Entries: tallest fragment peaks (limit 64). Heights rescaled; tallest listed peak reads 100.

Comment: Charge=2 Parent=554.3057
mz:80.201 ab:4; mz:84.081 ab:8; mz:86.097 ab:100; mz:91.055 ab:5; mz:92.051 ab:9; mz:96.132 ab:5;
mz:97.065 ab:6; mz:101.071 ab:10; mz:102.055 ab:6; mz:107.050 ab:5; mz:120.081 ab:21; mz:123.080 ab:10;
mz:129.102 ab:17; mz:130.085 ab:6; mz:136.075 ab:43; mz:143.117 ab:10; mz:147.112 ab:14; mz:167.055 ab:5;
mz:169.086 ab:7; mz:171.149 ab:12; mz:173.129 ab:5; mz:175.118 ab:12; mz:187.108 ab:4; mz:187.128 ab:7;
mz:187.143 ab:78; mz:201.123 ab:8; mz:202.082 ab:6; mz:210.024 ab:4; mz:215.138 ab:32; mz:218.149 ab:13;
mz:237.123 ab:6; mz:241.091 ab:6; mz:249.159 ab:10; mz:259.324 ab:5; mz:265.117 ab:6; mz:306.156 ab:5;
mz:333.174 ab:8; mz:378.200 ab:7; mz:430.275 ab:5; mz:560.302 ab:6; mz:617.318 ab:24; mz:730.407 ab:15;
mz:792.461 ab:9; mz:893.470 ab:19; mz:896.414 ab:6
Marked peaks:
* 84.081 = immonium K-NH3
* 86.097 = immonium L/I
* 129.102 = y(1)-H2O
* 130.085 = y(1)-NH3
* 136.075 = immonium Y
* 147.112 = y(1)
* 187.143 = a(2)
* 201.123 = y(2)-NH3
* 215.138 = b(2)
* 218.149 = y(2)
* 333.174 = y(3)
* 378.200 = b(3)
* 560.302 = y(5)
* 617.318 = y(6)
* 730.407 = y(7)
* 893.470 = y(8)
Best hit: TLYLGNIDAK (prob. 50%); or TLYLGNLDAK (prob. 50%)

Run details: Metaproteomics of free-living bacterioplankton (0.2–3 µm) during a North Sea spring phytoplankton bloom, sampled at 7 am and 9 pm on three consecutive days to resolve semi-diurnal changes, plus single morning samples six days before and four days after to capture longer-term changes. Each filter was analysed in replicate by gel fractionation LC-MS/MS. Conditions of this sample: organism: bacterioplankton community (unclassified bacteria); material: seawater, 0.2-3 µm filter fraction (free-living bacteria); setting: coastal North Sea, 1 m depth, spring phytoplankton bloom; time: sampling day 7; time of day: 9 pm (late); fraction: gel slice 20. Protease used: trypsin. MS2 spectra: HCD, acquired on Q Exactive.